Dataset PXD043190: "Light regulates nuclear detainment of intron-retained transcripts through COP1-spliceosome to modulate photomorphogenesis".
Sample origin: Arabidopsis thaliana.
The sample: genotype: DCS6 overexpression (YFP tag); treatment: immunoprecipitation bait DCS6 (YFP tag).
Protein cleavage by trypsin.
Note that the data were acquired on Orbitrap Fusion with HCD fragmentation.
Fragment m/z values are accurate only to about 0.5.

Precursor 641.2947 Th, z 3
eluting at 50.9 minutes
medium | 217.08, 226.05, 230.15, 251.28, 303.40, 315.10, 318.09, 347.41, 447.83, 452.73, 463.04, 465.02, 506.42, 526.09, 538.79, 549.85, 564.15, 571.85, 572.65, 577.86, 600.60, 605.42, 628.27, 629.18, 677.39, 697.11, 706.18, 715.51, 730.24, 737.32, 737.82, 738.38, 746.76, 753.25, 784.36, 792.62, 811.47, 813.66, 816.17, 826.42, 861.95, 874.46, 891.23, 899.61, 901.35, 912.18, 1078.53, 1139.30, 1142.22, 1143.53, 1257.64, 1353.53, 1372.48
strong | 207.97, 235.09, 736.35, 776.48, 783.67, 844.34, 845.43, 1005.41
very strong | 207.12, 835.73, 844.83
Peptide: SFSETLDHNDGGGVMSLR (firm)
Modifications: none
Elemental formula: C79H124N24O30S
Theoretical neutral mass: 1920.8636 Da
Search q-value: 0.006
Assignments:
a_2 207.12
b_2-H2O 217.08
b_2 235.09
y_5++ 303.40
y_4 506.42
y_11++ 571.85
y_5 605.42
y_14++ 736.35
y_8 776.48
y_16-H2O++ 835.73
y_16++ 844.83
y_10 1005.41
y_12 1257.64